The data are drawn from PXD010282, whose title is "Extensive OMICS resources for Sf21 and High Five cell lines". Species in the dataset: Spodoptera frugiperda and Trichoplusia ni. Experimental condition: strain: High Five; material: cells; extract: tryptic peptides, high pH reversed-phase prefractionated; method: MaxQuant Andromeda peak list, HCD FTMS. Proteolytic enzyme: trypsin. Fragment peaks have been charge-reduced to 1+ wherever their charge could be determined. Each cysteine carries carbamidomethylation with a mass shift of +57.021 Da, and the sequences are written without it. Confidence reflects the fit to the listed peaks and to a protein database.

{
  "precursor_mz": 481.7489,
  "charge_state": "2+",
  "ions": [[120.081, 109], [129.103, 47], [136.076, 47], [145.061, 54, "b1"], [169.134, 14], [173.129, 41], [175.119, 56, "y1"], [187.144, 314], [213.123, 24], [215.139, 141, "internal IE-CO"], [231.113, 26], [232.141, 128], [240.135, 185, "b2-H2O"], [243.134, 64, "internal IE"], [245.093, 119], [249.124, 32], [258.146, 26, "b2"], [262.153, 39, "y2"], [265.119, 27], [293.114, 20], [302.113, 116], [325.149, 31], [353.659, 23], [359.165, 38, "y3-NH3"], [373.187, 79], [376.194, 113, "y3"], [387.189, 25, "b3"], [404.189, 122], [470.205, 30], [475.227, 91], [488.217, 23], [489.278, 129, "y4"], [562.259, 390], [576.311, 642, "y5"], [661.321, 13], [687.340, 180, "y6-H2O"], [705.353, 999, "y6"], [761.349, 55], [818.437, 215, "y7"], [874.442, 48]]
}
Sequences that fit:
1. [Carbamyl]-TIESINSR - 0.90
Modifications: carbamylation on the N-terminus | Formula: C38H67N13O16 | Error: +0.4 ppm | Matched intensity: 60% | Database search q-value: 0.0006 | Order not fixed by the main ion series: none